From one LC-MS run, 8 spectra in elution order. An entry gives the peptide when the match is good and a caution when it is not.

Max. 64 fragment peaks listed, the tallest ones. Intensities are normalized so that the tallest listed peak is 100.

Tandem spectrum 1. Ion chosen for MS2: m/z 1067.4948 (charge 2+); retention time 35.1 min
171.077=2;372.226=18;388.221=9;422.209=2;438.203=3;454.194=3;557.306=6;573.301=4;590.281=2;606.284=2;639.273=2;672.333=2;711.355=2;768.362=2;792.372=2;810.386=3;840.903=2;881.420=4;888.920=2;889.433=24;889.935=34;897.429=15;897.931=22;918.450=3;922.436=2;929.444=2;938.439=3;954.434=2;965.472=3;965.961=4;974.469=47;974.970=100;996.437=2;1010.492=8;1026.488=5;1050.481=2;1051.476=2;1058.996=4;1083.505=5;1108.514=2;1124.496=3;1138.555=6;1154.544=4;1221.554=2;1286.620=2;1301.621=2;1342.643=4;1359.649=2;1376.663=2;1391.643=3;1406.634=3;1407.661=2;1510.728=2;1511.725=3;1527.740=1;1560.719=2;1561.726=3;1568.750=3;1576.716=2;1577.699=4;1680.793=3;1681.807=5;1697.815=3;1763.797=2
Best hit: GEP(+15.99)GPP(+15.99)GPAGFAGPP(+15.99)GADGQPGAK [very weak, 25%] or GEP(+15.99)GPP(+15.99)GPAGFAGP(+15.99)PGADGQPGAK [very weak, 5%]
Neutral mass: 2132.975 Da
Assigned peaks for the leading candidate:
171.077=2 = unassigned;372.226=18 = y4;388.221=9 = unassigned;422.209=2 = unassigned;438.203=3 = internal P(+15.99)GPP(+15.99)G;454.194=3 = b5;557.306=6 = y6;573.301=4 = unassigned;590.281=2 = unassigned;606.284=2 = unassigned;639.273=2 = unassigned;672.333=2 = y7;711.355=2 = unassigned;768.362=2 = unassigned;792.372=2 = unassigned;810.386=3 = unassigned;840.903=2 = y19²⁺;881.420=4 = unassigned;888.920=2 = unassigned;889.433=24 = y20²⁺;889.935=34 = y20²⁺+i;897.429=15 = unassigned;897.931=22 = unassigned;918.450=3 = unassigned;922.436=2 = unassigned;929.444=2 = unassigned;938.439=3 = unassigned;954.434=2 = unassigned;965.472=3 = y22-H2O²⁺;965.961=4 = y22-NH3²⁺;974.469=47 = y22²⁺;974.970=100 = y22²⁺+i;996.437=2 = b11;1010.492=8 = y11;1026.488=5 = unassigned;1050.481=2 = y12-NH3;1051.476=2 = y12-NH3+i;1058.996=4 = prec-NH3²⁺;1083.505=5 = unassigned;1108.514=2 = unassigned;1124.496=3 = b13;1138.555=6 = y13;1154.544=4 = unassigned;1221.554=2 = b14;1286.620=2 = unassigned;1301.621=2 = unassigned;1342.643=4 = y15;1359.649=2 = unassigned;1376.663=2 = unassigned;1391.643=3 = b16;1406.634=3 = unassigned;1407.661=2 = unassigned;1510.728=2 = y17;1511.725=3 = y17+i;1527.740=1 = unassigned;1560.719=2 = unassigned;1561.726=3 = unassigned;1568.750=3 = unassigned;1576.716=2 = unassigned;1577.699=4 = b18;1680.793=3 = y19;1681.807=5 = y19+i;1697.815=3 = unassigned;1763.797=2 = unassigned

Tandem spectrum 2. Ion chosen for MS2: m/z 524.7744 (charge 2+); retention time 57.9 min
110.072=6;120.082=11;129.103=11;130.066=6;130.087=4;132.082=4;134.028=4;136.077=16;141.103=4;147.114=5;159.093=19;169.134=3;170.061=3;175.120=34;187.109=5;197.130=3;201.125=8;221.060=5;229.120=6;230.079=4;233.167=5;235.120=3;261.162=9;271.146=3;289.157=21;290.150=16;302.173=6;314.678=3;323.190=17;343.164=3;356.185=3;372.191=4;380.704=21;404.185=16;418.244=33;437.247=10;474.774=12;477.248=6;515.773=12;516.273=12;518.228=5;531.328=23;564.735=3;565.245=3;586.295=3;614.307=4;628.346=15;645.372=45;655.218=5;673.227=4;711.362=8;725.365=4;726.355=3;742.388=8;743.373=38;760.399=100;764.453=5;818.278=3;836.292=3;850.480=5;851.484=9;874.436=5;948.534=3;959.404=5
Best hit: (+27.99)-FIDNLKDR [strong, 85%]
Calculated mass: 1047.5349 Da | Neutral mass: 1047.534 Da | Stretches of unproven order: none
Assigned peaks:
110.072=6 = unassigned;120.082=11 = imm(F);129.103=11 = unassigned;130.066=6 = unassigned;130.087=4 = unassigned;132.082=4 = unassigned;134.028=4 = unassigned;136.077=16 = unassigned;141.103=4 = unassigned;147.114=5 = unassigned;159.093=19 = unassigned;169.134=3 = unassigned;170.061=3 = unassigned;175.120=34 = y1;187.109=5 = unassigned;197.130=3 = unassigned;201.125=8 = internal ID-CO;221.060=5 = unassigned;229.120=6 = internal ID;230.079=4 = internal DN;233.167=5 = unassigned;235.120=3 = unassigned;261.162=9 = a2;271.146=3 = b2-H2O;289.157=21 = b2;290.150=16 = y2;302.173=6 = unassigned;314.678=3 = y5-NH3²⁺;323.190=17 = y5²⁺;343.164=3 = internal IDN;356.185=3 = unassigned;372.191=4 = y6-NH3²⁺;380.704=21 = y6²⁺;404.185=16 = b3;418.244=33 = y3;437.247=10 = y7²⁺;474.774=12 = unassigned;477.248=6 = unassigned;515.773=12 = prec-H2O²⁺;516.273=12 = prec-H2O²⁺+i;518.228=5 = b4;531.328=23 = y4;564.735=3 = unassigned;565.245=3 = unassigned;586.295=3 = unassigned;614.307=4 = unassigned;628.346=15 = y5-NH3;645.372=45 = y5;655.218=5 = unassigned;673.227=4 = unassigned;711.362=8 = unassigned;725.365=4 = unassigned;726.355=3 = unassigned;742.388=8 = b6-NH3;743.373=38 = y6-NH3;760.399=100 = y6;764.453=5 = unassigned;818.278=3 = unassigned;836.292=3 = unassigned;850.480=5 = unassigned;851.484=9 = unassigned;874.436=5 = b7;948.534=3 = unassigned;959.404=5 = unassigned

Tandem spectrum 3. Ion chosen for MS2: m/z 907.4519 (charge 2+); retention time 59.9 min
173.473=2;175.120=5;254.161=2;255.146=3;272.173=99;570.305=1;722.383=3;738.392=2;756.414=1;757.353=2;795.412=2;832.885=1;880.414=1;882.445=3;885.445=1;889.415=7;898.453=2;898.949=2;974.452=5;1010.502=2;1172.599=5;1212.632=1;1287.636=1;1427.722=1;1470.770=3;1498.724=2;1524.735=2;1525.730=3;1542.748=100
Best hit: (+27.99)-NIDRTELQTITNDPR [moderate, 75%]
Neutral mass: 1812.889 Da
Assigned peaks:
173.473=2 = unassigned;175.120=5 = y1;254.161=2 = y2-H2O;255.146=3 = y2-NH3;272.173=99 = y2;570.305=1 = unassigned;722.383=3 = y12²⁺;738.392=2 = unassigned;756.414=1 = unassigned;757.353=2 = b6;795.412=2 = unassigned;832.885=1 = unassigned;880.414=1 = unassigned;882.445=3 = unassigned;885.445=1 = unassigned;889.415=7 = unassigned;898.453=2 = prec-H2O²⁺;898.949=2 = prec-NH3²⁺;974.452=5 = unassigned;1010.502=2 = unassigned;1172.599=5 = unassigned;1212.632=1 = b10;1287.636=1 = unassigned;1427.722=1 = b12;1470.770=3 = unassigned;1498.724=2 = unassigned;1524.735=2 = b13-H2O;1525.730=3 = b13-NH3;1542.748=100 = b13

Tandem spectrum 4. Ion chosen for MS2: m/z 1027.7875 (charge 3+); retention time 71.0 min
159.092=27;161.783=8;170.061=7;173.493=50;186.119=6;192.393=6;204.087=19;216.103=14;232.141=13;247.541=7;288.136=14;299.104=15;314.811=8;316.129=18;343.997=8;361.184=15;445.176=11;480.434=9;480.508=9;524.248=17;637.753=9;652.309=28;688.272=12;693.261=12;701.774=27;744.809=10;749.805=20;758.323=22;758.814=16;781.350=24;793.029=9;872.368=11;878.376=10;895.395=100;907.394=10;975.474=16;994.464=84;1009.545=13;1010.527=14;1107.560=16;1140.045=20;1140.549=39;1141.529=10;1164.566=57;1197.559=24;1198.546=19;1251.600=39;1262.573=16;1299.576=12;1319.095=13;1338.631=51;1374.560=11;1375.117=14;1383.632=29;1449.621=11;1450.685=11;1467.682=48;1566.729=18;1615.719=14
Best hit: WEENEN(+0.98)GRC(+58.01)PQLVESSGLVNEQYEGR [strong, 90%]
Calculated mass: 3080.3418 Da | Neutral mass: 3080.341 Da | Stretches of unproven order: W1-E2, N4-E5, G7-P10, G25-R26
Assigned peaks:
159.092=27 = imm(W);161.783=8 = unassigned;170.061=7 = unassigned;173.493=50 = unassigned;186.119=6 = unassigned;192.393=6 = unassigned;204.087=19 = unassigned;216.103=14 = unassigned;232.141=13 = y2;247.541=7 = unassigned;288.136=14 = a2;299.104=15 = unassigned;314.811=8 = unassigned;316.129=18 = b2;343.997=8 = unassigned;361.184=15 = y3;445.176=11 = b3;480.434=9 = unassigned;480.508=9 = unassigned;524.248=17 = y4;637.753=9 = b10²⁺;652.309=28 = y5;688.272=12 = unassigned;693.261=12 = b11-NH3²⁺;701.774=27 = b11²⁺;744.809=10 = unassigned;749.805=20 = b12-NH3²⁺;758.323=22 = b12²⁺;758.814=16 = unassigned;781.350=24 = y6;793.029=9 = unassigned;872.368=11 = b14²⁺;878.376=10 = y7-NH3;895.395=100 = y7;907.394=10 = unassigned;975.474=16 = unassigned;994.464=84 = y8;1009.545=13 = unassigned;1010.527=14 = unassigned;1107.560=16 = y9;1140.045=20 = y20²⁺;1140.549=39 = y20²⁺+i;1141.529=10 = unassigned;1164.566=57 = y10;1197.559=24 = y21²⁺;1198.546=19 = unassigned;1251.600=39 = y11;1262.573=16 = unassigned;1299.576=12 = unassigned;1319.095=13 = y23²⁺;1338.631=51 = y12;1374.560=11 = unassigned;1375.117=14 = y24-NH3²⁺;1383.632=29 = y24²⁺;1449.621=11 = unassigned;1450.685=11 = unassigned;1467.682=48 = y13;1566.729=18 = y14;1615.719=14 = unassigned

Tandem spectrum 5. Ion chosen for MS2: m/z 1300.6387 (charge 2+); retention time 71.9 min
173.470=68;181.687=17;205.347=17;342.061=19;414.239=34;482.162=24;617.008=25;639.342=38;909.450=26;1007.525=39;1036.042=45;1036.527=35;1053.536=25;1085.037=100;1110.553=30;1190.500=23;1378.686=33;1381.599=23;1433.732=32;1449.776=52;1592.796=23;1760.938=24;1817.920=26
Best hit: GNDGSVGPVGPAGPIGSAGPP(+15.99)GFPGAP(+15.99)GPK [very weak, 35%]
Neutral mass: 2599.263 Da
Assigned peaks:
173.470=68 = unassigned;181.687=17 = unassigned;205.347=17 = unassigned;342.061=19 = unassigned;414.239=34 = y4;482.162=24 = unassigned;617.008=25 = unassigned;639.342=38 = y7;909.450=26 = y21²⁺;1007.525=39 = y23²⁺;1036.042=45 = y24²⁺;1036.527=35 = y11-NH3;1053.536=25 = y11;1085.037=100 = unassigned;1110.553=30 = y12;1190.500=23 = unassigned;1378.686=33 = unassigned;1381.599=23 = unassigned;1433.732=32 = unassigned;1449.776=52 = unassigned;1592.796=23 = y18;1760.938=24 = unassigned;1817.920=26 = y21

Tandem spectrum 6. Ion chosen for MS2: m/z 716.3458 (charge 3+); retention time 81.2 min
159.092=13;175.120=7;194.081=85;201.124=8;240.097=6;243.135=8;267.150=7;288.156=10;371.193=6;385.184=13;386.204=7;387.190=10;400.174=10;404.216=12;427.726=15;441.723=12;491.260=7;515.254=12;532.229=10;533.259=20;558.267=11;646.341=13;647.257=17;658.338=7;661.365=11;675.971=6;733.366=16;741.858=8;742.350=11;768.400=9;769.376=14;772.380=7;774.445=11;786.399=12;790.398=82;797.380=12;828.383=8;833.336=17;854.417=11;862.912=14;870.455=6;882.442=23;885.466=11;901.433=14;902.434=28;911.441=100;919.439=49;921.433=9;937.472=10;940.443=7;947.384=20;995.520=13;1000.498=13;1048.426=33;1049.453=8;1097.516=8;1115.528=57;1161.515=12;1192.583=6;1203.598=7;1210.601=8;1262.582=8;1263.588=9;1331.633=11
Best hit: TK(+58.01)LEQQVDDLEGSLEQEK [moderate, 75%]
Neutral mass: 2146.016 Da
Assigned peaks:
159.092=13 = unassigned;175.120=7 = unassigned;194.081=85 = unassigned;201.124=8 = b3²⁺;240.097=6 = unassigned;243.135=8 = internal LE;267.150=7 = unassigned;288.156=10 = b2;371.193=6 = internal LEQ;385.184=13 = unassigned;386.204=7 = y3-H2O;387.190=10 = y3-NH3;400.174=10 = unassigned;404.216=12 = y3;427.726=15 = unassigned;441.723=12 = unassigned;491.260=7 = unassigned;515.254=12 = y4-H2O;532.229=10 = unassigned;533.259=20 = y4;558.267=11 = b9²⁺;646.341=13 = y5;647.257=17 = unassigned;658.338=7 = b5;661.365=11 = unassigned;675.971=6 = unassigned;733.366=16 = y6;741.858=8 = unassigned;742.350=11 = b13-H2O²⁺;768.400=9 = b6-H2O;769.376=14 = b6-NH3;772.380=7 = y7-H2O;774.445=11 = unassigned;786.399=12 = b6;790.398=82 = y7;797.380=12 = unassigned;828.383=8 = unassigned;833.336=17 = unassigned;854.417=11 = unassigned;862.912=14 = unassigned;870.455=6 = unassigned;882.442=23 = unassigned;885.466=11 = b7;901.433=14 = y8-H2O;902.434=28 = unassigned;911.441=100 = unassigned;919.439=49 = y8;921.433=9 = y16-H2O²⁺;937.472=10 = unassigned;940.443=7 = unassigned;947.384=20 = unassigned;995.520=13 = unassigned;1000.498=13 = b8;1048.426=33 = unassigned;1049.453=8 = unassigned;1097.516=8 = b9-H2O;1115.528=57 = b9;1161.515=12 = unassigned;1192.583=6 = unassigned;1203.598=7 = unassigned;1210.601=8 = b10-H2O;1262.582=8 = y11;1263.588=9 = y11+i;1331.633=11 = unassigned

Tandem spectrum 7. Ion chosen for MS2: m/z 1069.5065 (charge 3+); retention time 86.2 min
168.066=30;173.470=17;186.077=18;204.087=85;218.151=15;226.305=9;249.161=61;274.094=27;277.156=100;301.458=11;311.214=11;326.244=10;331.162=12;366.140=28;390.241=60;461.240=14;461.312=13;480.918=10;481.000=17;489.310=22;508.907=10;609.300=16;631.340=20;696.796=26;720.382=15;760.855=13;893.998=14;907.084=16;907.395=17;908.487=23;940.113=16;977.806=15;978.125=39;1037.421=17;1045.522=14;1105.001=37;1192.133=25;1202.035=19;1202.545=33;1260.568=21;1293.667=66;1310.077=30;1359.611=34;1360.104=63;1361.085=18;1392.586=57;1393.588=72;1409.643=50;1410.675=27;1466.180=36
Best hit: no confident match
Neutral mass: 3205.498 Da

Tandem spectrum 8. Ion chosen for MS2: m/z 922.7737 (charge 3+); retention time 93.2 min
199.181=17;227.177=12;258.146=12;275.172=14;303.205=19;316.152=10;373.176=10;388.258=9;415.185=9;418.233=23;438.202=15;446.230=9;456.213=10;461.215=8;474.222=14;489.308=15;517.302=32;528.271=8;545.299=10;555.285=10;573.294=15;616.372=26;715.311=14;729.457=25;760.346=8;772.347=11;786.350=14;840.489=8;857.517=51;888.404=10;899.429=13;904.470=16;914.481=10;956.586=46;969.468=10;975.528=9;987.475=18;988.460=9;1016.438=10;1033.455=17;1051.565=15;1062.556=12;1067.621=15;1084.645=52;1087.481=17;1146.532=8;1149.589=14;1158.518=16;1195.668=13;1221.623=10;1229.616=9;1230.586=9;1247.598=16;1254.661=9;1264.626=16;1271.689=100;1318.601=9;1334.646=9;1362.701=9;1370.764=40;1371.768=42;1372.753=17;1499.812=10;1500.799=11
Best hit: LLEDGEDFNLGDALDSSNSR(+0.98)QTIQK [strong, 95%]
Calculated mass: 2765.2992 Da | Neutral mass: 2765.299 Da | Stretches of unproven order: E3-G5, E6-D7, F8-N9, G11-D12, A13-L14, N18-Q21, Q24-K25
Assigned peaks:
199.181=17 = a2;227.177=12 = b2;258.146=12 = y2-NH3;275.172=14 = y2;303.205=19 = unassigned;316.152=10 = unassigned;373.176=10 = unassigned;388.258=9 = y3;415.185=9 = unassigned;418.233=23 = unassigned;438.202=15 = unassigned;446.230=9 = unassigned;456.213=10 = unassigned;461.215=8 = unassigned;474.222=14 = unassigned;489.308=15 = y4;517.302=32 = unassigned;528.271=8 = b5;545.299=10 = unassigned;555.285=10 = unassigned;573.294=15 = unassigned;616.372=26 = unassigned;715.311=14 = unassigned;729.457=25 = unassigned;760.346=8 = unassigned;772.347=11 = b7;786.350=14 = unassigned;840.489=8 = unassigned;857.517=51 = unassigned;888.404=10 = unassigned;899.429=13 = unassigned;904.470=16 = unassigned;914.481=10 = unassigned;956.586=46 = unassigned;969.468=10 = unassigned;975.528=9 = y8;987.475=18 = unassigned;988.460=9 = unassigned;1016.438=10 = b9-NH3;1033.455=17 = b9;1051.565=15 = unassigned;1062.556=12 = y9;1067.621=15 = unassigned;1084.645=52 = unassigned;1087.481=17 = unassigned;1146.532=8 = b10;1149.589=14 = y10;1158.518=16 = unassigned;1195.668=13 = unassigned;1221.623=10 = unassigned;1229.616=9 = unassigned;1230.586=9 = unassigned;1247.598=16 = y11-NH3;1254.661=9 = unassigned;1264.626=16 = y11;1271.689=100 = unassigned;1318.601=9 = b12;1334.646=9 = unassigned;1362.701=9 = unassigned;1370.764=40 = unassigned;1371.768=42 = unassigned;1372.753=17 = unassigned;1499.812=10 = unassigned;1500.799=11 = unassigned

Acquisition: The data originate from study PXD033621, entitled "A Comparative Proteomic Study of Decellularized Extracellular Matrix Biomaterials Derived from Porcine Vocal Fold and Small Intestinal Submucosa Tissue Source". Taxonomy: Sus scrofa. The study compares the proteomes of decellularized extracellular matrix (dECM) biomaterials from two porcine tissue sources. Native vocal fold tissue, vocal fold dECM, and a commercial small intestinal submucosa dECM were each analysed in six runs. Experimental condition: material: vocal fold; treatment: decellularized. The peptides come from proteins digested with trypsin. The data come from Orbitrap Fusion.